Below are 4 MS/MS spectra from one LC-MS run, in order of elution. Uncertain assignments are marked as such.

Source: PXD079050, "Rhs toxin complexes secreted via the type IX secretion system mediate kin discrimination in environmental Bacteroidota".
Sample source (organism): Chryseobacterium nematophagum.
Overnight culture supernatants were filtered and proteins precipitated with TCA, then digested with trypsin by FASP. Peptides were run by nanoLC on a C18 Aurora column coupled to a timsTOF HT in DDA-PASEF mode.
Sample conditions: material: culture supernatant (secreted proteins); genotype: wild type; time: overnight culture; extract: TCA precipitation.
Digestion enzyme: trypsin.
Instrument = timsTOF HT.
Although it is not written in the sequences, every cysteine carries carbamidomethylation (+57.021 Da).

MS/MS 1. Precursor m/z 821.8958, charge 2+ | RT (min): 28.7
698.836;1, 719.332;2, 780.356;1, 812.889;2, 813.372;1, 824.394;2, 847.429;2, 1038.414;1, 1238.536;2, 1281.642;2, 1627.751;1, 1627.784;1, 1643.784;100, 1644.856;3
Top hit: YKISLNCEESASNK (prob. 0.60)
Peaks accounted for: prec-H2O²⁺ (812.889), prec-NH3²⁺ (813.372), y9 (1038.414), y11 (1238.536)

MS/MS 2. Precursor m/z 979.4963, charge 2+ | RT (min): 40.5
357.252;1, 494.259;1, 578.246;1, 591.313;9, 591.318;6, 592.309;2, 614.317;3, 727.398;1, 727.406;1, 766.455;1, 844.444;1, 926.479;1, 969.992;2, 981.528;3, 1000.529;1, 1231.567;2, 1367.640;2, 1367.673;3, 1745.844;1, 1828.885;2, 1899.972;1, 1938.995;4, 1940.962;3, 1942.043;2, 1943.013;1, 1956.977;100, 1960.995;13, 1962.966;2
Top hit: SGDIQLISHDGMLPPYSK (prob. 0.60)
Peaks accounted for: y4 (494.259), y5 (591.313), b6 (614.317), b7 (727.398), y11 (1231.567), b13 (1367.673)

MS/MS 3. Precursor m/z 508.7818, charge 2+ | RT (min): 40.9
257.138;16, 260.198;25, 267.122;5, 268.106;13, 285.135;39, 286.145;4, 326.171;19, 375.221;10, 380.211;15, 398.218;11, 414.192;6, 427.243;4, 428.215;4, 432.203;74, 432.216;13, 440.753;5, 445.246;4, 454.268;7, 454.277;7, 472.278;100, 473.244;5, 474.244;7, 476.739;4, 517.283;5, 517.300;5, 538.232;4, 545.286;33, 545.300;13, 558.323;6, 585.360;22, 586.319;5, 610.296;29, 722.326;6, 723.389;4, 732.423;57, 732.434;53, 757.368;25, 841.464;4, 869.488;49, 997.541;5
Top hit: FHFLPDLK (prob. 0.99)
Modifications: none
Formula: C51H73N11O11
Precursor mass error: -0.1 ppm
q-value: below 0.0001
Residues the ladder does not order: L7-K8
Peaks accounted for: a2 (257.138), y2 (260.198), b2-H2O (267.122), b2 (285.135), internal LPD (326.171), y3 (375.221), internal HFL (398.218), b3-H2O (414.192), b3 (432.203), y4-H2O (454.268), y4 (472.278), b4 (545.286), y5 (585.360), y6 (732.434), b6 (757.368), y7 (869.488)

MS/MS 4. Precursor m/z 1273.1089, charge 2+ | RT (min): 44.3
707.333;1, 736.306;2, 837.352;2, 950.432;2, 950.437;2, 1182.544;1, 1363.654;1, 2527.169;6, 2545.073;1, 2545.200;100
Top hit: TGLFSNSPTNYGSAVVLTCGSNGNK (prob. 0.60)
Peaks accounted for: b7 (707.333), y7 (736.306), y8 (837.352), y9 (950.437), b11 (1182.544), y14 (1363.654), prec (2545.200)